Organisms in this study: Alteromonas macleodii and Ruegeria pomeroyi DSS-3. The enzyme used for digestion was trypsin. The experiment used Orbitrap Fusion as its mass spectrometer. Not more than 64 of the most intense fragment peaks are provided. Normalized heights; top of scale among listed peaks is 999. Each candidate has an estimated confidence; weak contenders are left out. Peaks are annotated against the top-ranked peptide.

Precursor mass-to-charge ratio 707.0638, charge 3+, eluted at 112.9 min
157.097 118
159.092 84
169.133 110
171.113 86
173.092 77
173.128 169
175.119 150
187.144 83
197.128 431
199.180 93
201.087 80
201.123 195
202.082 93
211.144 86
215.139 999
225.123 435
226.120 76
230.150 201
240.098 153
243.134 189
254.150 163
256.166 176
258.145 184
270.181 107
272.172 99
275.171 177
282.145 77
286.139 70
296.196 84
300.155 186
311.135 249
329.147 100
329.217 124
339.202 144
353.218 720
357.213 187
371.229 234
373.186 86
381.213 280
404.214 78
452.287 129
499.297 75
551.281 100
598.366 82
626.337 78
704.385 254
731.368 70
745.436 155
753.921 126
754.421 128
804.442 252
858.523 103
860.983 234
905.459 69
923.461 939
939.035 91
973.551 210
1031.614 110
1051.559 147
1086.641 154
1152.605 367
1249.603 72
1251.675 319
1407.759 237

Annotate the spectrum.
y3 = 275.171, y4 = 404.214, y5 = 551.281, y8 = 923.461, y9 = 1051.559, y10 = 1152.605, y11 = 1251.675, y11++ = 626.337, y13 = 1407.759, y13++ = 704.385, y14++ = 753.921, y15++ = 804.442, y16++ = 860.983, y18++ = 939.035, b2 = 243.134, b3 = 300.155, y2-NH3 = 201.123, y3-NH3 = 258.145, y8-H2O = 905.459, b2-H2O = 225.123, b3-H2O = 282.145, b4-H2O = 381.213, a2 = 215.139, int(GV) = 157.097, int(LG) = 171.113, int(TK) = 230.150, int(VGV) = 256.166, int(LGV) = 270.181, int(VTK) = 329.217, int(TVGV) = 357.213, int(GVLT) = 371.229, int(PFQ) = 373.186, y14++ isotope = 754.421

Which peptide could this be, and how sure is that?
ELGVLTVGVVTKPFQFEGAK (prob. 0.99)

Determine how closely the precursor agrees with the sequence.
The deviation from the calculated m/z of 707.0648 is -1.4 ppm.